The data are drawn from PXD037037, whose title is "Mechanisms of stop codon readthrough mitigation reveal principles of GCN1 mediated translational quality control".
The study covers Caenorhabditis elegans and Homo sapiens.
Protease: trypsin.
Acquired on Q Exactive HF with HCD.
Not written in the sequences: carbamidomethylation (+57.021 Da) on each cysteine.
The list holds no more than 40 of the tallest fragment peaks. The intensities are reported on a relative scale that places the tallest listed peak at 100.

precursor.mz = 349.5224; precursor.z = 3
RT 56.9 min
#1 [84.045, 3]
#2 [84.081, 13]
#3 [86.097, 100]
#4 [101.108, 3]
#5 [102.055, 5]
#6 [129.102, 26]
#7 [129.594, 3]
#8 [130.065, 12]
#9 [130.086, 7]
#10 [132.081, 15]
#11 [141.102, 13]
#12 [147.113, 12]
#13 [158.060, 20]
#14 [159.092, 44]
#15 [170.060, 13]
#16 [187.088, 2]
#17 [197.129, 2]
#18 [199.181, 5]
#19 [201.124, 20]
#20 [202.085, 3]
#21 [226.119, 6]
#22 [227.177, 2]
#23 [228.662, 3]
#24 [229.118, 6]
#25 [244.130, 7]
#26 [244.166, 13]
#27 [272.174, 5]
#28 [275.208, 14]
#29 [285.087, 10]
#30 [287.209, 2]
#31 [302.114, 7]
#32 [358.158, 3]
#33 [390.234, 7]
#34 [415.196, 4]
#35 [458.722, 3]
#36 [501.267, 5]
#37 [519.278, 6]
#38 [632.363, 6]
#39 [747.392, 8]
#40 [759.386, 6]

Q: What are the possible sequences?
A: {"IWDLEDKK": 0.90, "LWDLEDKK": 0.05}

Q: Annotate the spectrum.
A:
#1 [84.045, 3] Imm-E-H2O
#2 [84.081, 13] Imm-K-NH3
#3 [86.097, 100] Imm-L/I
#4 [101.108, 3] Imm-K
#5 [102.055, 5] Imm-E
#6 [129.102, 26] y1-H2O
#7 [129.594, 3] y2-NH3²⁺
#8 [130.065, 12] ?
#9 [130.086, 7] y1-NH3
#10 [132.081, 15] ?
#11 [141.102, 13] ?
#12 [147.113, 12] y1
#13 [158.060, 20] ?
#14 [159.092, 44] Imm-W
#15 [170.060, 13] ?
#16 [187.088, 2] ?
#17 [197.129, 2] ?
#18 [199.181, 5] ?
#19 [201.124, 20] int. DL-CO
#20 [202.085, 3] ?
#21 [226.119, 6] ?
#22 [227.177, 2] ?
#23 [228.662, 3] ?
#24 [229.118, 6] int. DL
#25 [244.130, 7] int. DK
#26 [244.166, 13] ?
#27 [272.174, 5] a2
#28 [275.208, 14] y2
#29 [285.087, 10] ?
#30 [287.209, 2] ?
#31 [302.114, 7] int. WD
#32 [358.158, 3] int. DLE
#33 [390.234, 7] y3
#34 [415.196, 4] b3
#35 [458.722, 3] y7-NH3²⁺
#36 [501.267, 5] y4-H2O
#37 [519.278, 6] y4
#38 [632.363, 6] y5
#39 [747.392, 8] y6
#40 [759.386, 6] ?

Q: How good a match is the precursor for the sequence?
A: We calculate m/z 349.5221, so the error is +0.9 ppm.

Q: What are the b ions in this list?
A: b3.